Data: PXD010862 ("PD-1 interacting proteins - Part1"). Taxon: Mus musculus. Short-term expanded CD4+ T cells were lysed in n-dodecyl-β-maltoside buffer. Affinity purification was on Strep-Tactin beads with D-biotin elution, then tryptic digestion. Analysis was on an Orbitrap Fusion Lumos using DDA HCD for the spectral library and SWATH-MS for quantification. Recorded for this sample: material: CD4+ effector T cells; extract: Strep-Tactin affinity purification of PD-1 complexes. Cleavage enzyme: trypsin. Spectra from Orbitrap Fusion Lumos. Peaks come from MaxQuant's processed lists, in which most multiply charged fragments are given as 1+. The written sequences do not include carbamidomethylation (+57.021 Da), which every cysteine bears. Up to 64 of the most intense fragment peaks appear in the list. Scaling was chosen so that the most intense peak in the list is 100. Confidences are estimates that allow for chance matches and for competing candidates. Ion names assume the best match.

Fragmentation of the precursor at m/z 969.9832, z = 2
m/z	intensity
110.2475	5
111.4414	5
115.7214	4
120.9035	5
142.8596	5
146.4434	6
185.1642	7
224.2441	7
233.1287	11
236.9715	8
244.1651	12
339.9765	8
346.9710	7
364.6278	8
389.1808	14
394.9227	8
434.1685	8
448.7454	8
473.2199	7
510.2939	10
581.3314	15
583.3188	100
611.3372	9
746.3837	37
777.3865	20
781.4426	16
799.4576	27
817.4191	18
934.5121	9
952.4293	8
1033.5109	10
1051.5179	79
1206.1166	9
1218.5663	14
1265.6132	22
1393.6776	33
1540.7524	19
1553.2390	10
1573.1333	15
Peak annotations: 244.1651 y(2) +PK, 583.3188 y(5) +PNQ, 746.3837 y(6) +Y, 817.4191 y(7) +A, 1051.5179 y(9) +SF, 1265.6132 y(11) +DV, 1393.6776 y(12) +Q, 1540.7524 y(13) +F, 1033.5109 y(9)-H2O
Putative IDs:
- GLVEFQDVSFAYPNQPK	99%
Elemental formula: C90H131N21O27; Calculated monoisotopic mass: 1937.9523 Da; Backbone bonds with an ion: 8 of 16; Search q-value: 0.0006; Source protein: Antigen peptide transporter 1 (Tap1, P21958); Protein positions: 477-493; Protein's organism: Mus musculus; Residues whose order the peaks leave open: G1-E4, D7-V8, S9-F10, P13-Q15, P16-K17